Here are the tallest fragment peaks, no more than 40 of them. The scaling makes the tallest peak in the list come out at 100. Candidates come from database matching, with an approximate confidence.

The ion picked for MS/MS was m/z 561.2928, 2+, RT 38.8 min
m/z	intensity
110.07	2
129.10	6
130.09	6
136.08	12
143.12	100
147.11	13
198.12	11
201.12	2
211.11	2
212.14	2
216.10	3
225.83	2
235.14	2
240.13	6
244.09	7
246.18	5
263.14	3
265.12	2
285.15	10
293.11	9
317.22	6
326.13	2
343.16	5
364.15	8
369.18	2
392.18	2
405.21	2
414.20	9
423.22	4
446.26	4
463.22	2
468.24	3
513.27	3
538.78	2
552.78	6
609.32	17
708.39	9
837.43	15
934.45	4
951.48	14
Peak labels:
y1: 147.11
y2: 246.18
y3: 317.22
y4: 446.26
y5: 609.32
y6: 708.39
y7: 837.43
y8: 951.48
b2: 285.15
b3: 414.20
b4: 513.27
y1-H2O: 129.10
y1-NH3: 130.09
y8-NH3: 934.45
a1: 143.12
prec-NH3++: 552.78
NE-CO internal: 216.10
VY-CO internal: 235.14
NE internal: 244.09
VY internal: 263.14
YE-CO internal: 265.12
YE internal: 293.11
NEV internal: 343.16
YEA internal: 364.15
EVY internal: 392.18
VYEA internal: 463.22
immonium Y: 136.08
Best match: [+57.0215]-LNEVYEAVK
Confidence in the match: very likely
Other possibilities: -
Modified residues: carbamidomethylation on the N-terminus
Bond coverage: 8 of 8
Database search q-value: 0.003
Order not shown by the fragments: none

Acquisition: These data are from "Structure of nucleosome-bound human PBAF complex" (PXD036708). Species of origin: Homo sapiens. Experimental condition: strain: Expi293F; material: purified recombinant PBAF complex bound to acetylated nucleosome; treatment: DSS cross-linking with ADP-BeF3. Proteins were subjected to digestion with trypsin. Instrument: Q Exactive, HCD.